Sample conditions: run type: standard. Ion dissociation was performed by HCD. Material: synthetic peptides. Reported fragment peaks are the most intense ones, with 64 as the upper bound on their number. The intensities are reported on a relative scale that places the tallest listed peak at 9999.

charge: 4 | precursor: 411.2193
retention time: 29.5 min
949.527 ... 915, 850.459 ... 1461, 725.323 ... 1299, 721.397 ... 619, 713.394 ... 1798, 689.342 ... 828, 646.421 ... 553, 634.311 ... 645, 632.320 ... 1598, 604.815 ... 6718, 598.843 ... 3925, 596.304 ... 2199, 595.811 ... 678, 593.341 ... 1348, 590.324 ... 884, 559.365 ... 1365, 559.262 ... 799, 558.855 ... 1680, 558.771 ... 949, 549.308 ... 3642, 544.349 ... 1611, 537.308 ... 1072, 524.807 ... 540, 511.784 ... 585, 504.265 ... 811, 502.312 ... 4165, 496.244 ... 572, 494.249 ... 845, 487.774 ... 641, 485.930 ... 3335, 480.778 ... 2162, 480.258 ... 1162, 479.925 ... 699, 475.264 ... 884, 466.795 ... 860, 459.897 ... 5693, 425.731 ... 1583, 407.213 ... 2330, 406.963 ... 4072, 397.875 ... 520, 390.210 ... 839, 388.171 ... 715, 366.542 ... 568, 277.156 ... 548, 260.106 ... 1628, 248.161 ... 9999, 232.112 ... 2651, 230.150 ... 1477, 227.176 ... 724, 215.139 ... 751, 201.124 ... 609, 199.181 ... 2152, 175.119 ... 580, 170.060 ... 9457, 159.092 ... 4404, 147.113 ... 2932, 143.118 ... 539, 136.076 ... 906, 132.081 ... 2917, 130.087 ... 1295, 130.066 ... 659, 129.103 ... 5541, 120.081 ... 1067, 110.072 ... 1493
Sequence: WC[Carbamidomethyl]VVHGRLLSADTK (99%)
Formula: C72H116N22O20S | Monoisotopic mass: 1640.8457 Da | Mass error: +1.5 ppm | Intensity explained: 48% | Bonds covered: 6 of 13 | Neutral mass: 1640.848 Da | Order not fixed by the main ion series: C2-V3, G6-D12
Interpreted peaks: Imm-H at 110.072; y1-H2O at 129.103; y1-NH3 at 130.087; y1 at 147.113; Imm-W at 159.092; LL-CO internal at 199.181; LS internal at 201.124; LL internal at 227.176; y2-H2O at 230.150; C[Carbamidomethyl]V-CO internal at 232.112; y2 at 248.161; C[Carbamidomethyl]V internal at 260.106; y10^3 at 366.542; precursor-NH3^4 at 406.963; precursor-NH3^4 isotope at 407.213; y9^2 at 480.778; y13^3 at 485.930; y10^2 at 549.308; y11-NH3^2 at 590.324; b10-NH3^2 at 596.304; y11^2 at 598.843; b12-NH3^2 at 689.342